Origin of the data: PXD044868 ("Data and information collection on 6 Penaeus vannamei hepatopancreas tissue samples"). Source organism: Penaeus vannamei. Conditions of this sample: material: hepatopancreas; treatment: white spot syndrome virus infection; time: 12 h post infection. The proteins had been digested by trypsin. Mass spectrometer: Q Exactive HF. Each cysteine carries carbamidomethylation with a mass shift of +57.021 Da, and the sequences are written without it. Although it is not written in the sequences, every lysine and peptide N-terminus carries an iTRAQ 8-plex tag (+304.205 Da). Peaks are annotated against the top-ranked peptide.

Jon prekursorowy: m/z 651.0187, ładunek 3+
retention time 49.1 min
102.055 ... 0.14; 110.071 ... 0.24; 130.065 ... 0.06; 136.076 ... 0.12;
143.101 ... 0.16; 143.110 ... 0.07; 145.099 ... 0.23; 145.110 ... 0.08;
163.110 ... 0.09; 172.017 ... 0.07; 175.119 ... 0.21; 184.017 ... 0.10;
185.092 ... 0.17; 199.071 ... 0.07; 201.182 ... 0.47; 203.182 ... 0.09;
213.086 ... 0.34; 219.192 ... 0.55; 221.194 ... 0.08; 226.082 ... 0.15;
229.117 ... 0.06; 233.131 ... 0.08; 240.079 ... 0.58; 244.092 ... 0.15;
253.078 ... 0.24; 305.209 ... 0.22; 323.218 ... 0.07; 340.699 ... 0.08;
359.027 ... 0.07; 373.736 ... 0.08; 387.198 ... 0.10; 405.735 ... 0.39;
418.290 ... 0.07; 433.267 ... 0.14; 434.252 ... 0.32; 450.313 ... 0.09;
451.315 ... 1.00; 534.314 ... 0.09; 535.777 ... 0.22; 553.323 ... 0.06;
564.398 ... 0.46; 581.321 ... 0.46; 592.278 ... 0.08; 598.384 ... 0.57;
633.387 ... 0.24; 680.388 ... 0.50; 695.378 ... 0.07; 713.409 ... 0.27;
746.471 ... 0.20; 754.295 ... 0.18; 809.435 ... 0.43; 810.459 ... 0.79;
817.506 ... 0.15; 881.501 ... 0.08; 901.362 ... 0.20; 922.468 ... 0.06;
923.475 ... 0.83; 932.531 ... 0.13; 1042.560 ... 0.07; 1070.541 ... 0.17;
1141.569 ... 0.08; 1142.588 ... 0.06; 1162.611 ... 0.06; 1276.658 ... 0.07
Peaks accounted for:
451.315: y1
598.384: y2
713.409: y3
810.459: y4
405.735: y4^2
881.501: y5
434.252: b1
581.321: b2
680.388: b3
809.435: b4
923.475: b5
1070.541: b6
1141.569: b7
553.323: a2
185.092: internal PD-CO
213.086: internal PD
226.082: internal EN-H2O
229.117: internal VE
244.092: internal EN
102.055: imm. E
305.209: intact tag
Assignment: EFVENFAPDFK
Confidence: secure
Elemental formula: C78[13C]14H135N19[15N]2O25; Calculated monoisotopic mass: 1950.0348 Da; Share of listed intensity explained: 52%; Bond coverage: 10 of 10; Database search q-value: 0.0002; Organism: Penaeus vannamei; Neutral mass: 1950.034 Da